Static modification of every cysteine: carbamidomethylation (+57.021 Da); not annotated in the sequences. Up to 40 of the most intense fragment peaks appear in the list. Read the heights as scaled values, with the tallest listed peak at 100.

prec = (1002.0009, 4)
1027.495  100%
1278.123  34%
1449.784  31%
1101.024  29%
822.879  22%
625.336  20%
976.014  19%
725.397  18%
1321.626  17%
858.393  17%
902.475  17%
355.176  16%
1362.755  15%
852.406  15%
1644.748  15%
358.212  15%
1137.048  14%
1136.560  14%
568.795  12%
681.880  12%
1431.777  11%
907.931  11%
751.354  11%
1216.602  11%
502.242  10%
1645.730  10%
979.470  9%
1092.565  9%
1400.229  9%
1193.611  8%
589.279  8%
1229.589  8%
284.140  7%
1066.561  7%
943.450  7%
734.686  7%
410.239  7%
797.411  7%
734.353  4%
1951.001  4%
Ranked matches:
1. PFLPGREPGANLLSPWAFPAAVAPPAGRPETTCDVCGK at M+1: 0.90
Modifications: only the fixed ones
Molecular formula: C180H275N49O51S2
Theoretical neutral mass: 4002.9873 Da
Explained intensity: 83%
Cleavages seen: 13 of 37
Source protein: Zinc finger protein 316 (ZNF316, A6NFI3)
Residues: 315-352
Species: Homo sapiens
Order not fixed by the main ion series: P1-L3, P4-N11, P19-A20, P24-K38
Identified fragments: PW internal = 284.140, PWA internal = 355.176, b3+ = 358.212, PAAVA internal = 410.239, PWAF internal = 502.242, b11++ = 568.795, b12++ = 625.336, b13++ = 681.880, b14++ = 725.397, y21+++ = 734.353, y21+++ isotope = 734.686, y15++ = 822.879, y24+++ = 852.406, y16++ = 858.393, b17++ = 902.475, y17++ = 907.931, y18++ = 943.450, b18++ = 976.014, y20++ = 1027.495, y21++ = 1101.024, y22++ = 1136.560, y23++ = 1229.589, y24++ = 1278.123, y25++ = 1321.626, b13+ = 1362.755, b14-H2O+ = 1431.777, b14+ = 1449.784, y15+ = 1644.748, b18+ = 1951.001

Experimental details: Origin (species): Homo sapiens. Experimental condition: strain: U2OS; treatment: hydroxyurea; time: 24 h; extract: His10-SUMO-2 conjugate purification (denaturing). Digestion was done with trypsin. Tandem mass spectra were obtained by HCD.